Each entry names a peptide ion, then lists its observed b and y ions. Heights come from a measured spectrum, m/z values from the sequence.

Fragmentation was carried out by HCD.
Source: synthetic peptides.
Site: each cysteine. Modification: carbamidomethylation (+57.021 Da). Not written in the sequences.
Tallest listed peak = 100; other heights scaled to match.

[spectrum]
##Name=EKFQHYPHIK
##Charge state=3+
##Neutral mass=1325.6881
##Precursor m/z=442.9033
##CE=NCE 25
mz: 147.113, int: 33 <y1>; mz: 247.658, int: 8 <y4++>; mz: 258.145, int: 1 <b2>;
mz: 260.197, int: 18 <y2>; mz: 329.190, int: 11 <y5++>; mz: 335.669, int: 7 <b5++>;
mz: 397.256, int: 13 <y3>; mz: 397.719, int: 16 <y6++>; mz: 405.213, int: 1 <b3>;
mz: 417.201, int: 9 <b6++>; mz: 461.748, int: 5 <y7++>; mz: 494.309, int: 100 <y4>;
mz: 534.257, int: 19 <b8++>; mz: 535.283, int: 65 <y8++>; mz: 590.799, int: 26 <b9++>;
mz: 599.330, int: 9 <y9++>; mz: 657.372, int: 23 <y5>; mz: 670.331, int: 18 <b5>;
mz: 794.431, int: 7 <y6>; mz: 833.394, int: 1 <b6>; mz: 1067.506, int: 1 <b8>

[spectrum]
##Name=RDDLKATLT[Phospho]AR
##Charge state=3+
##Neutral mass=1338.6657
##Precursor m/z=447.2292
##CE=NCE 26
mz: 175.119, int: 7 <y1>; mz: 246.156, int: 16 <y2>; mz: 272.135, int: 3 <b2>;
mz: 314.674, int: 3 <b5++>; mz: 321.155, int: 3 <y5++>; mz: 350.193, int: 27 <b6++>;
mz: 356.673, int: 2 <y6++>; mz: 387.162, int: 100 <b3>; mz: 400.717, int: 6 <b7++>;
mz: 420.721, int: 4 <y7++>; mz: 427.170, int: 3 <y3>; mz: 457.259, int: 3 <b8++>;
mz: 477.263, int: 11 <y8++>; mz: 500.246, int: 49 <b4>; mz: 540.254, int: 3 <y4>;
mz: 628.341, int: 27 <b5>; mz: 641.302, int: 11 <y5>; mz: 699.378, int: 4 <b6>;
mz: 712.339, int: 19 <y6>

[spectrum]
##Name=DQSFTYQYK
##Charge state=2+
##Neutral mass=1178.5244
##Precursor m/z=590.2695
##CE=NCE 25
mz: 147.113, int: 5 <y1>; mz: 244.093, int: 61 <b2>; mz: 310.176, int: 12 <y2>;
mz: 331.125, int: 12 <b3>; mz: 438.235, int: 7 <y3>; mz: 579.241, int: 2 <b5>;
mz: 601.298, int: 17 <y4>; mz: 702.346, int: 33 <y5>; mz: 849.414, int: 33 <y6>;
mz: 936.446, int: 100 <y7>

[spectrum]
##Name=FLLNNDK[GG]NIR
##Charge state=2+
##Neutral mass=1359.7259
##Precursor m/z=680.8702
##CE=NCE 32
mz: 175.119, int: 17 <y1>; mz: 261.160, int: 70 <b2>; mz: 288.203, int: 6 <y2>;
mz: 374.244, int: 7 <b3>; mz: 402.246, int: 12 <y3>; mz: 437.230, int: 6 <y6++>;
mz: 494.252, int: 12 <y7++>; mz: 550.794, int: 20 <y8++>; mz: 607.336, int: 9 <y9++>;
mz: 644.384, int: 24 <y4>; mz: 759.411, int: 20 <y5>; mz: 873.454, int: 45 <y6>;
mz: 987.497, int: 100 <y7>; mz: 1100.581, int: 84 <y8>; mz: 1213.665, int: 3 <y9>

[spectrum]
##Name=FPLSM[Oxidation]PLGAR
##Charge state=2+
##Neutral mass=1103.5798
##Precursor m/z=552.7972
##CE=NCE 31
mz: 175.119, int: 4 <y1>; mz: 245.128, int: 27 <b2>; mz: 257.161, int: 1 <y5++>;
mz: 303.178, int: 5 <y3>; mz: 330.679, int: 2 <y6++>; mz: 358.213, int: 7 <b3>;
mz: 374.195, int: 2 <y7++>; mz: 416.262, int: 2 <y4>; mz: 430.737, int: 3 <y8++>;
mz: 479.263, int: 100 <y9++>; mz: 513.314, int: 52 <y5>; mz: 592.280, int: 4 <b5>;
mz: 660.350, int: 12 <y6>; mz: 747.382, int: 51 <y7>; mz: 860.466, int: 36 <y8>;
mz: 957.519, int: 8 <y9>

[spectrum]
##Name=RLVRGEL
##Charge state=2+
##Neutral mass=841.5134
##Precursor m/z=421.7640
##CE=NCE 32
mz: 132.102, int: 73 <y1>; mz: 263.185, int: 63 <b4++>; mz: 270.192, int: 19 <b2>;
mz: 291.695, int: 12 <b5++>; mz: 356.217, int: 89 <b6++>; mz: 369.261, int: 53 <b3>;
mz: 474.267, int: 13 <y4>; mz: 573.336, int: 96 <y5>; mz: 582.383, int: 3 <b5>;
mz: 686.420, int: 100 <y6>

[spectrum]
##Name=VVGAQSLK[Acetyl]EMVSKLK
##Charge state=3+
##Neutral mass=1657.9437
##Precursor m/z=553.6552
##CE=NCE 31
mz: 147.113, int: 5 <y1>; mz: 199.144, int: 16 <b2>; mz: 256.166, int: 2 <b3>;
mz: 260.197, int: 6 <y2>; mz: 353.220, int: 1 <y6++>; mz: 388.292, int: 4 <y3>;
mz: 475.324, int: 11 <y4>; mz: 502.794, int: 3 <y8++>; mz: 559.336, int: 2 <y9++>;
mz: 574.392, int: 6 <y5>; mz: 602.852, int: 9 <y10++>; mz: 666.881, int: 10 <y11++>;
mz: 702.400, int: 6 <y12++>; mz: 705.433, int: 9 <y6>; mz: 730.911, int: 100 <y13++>;
mz: 780.445, int: 23 <y14++>; mz: 834.475, int: 16 <y7>; mz: 1004.581, int: 21 <y8>;
mz: 1117.665, int: 7 <y9>; mz: 1204.697, int: 15 <y10>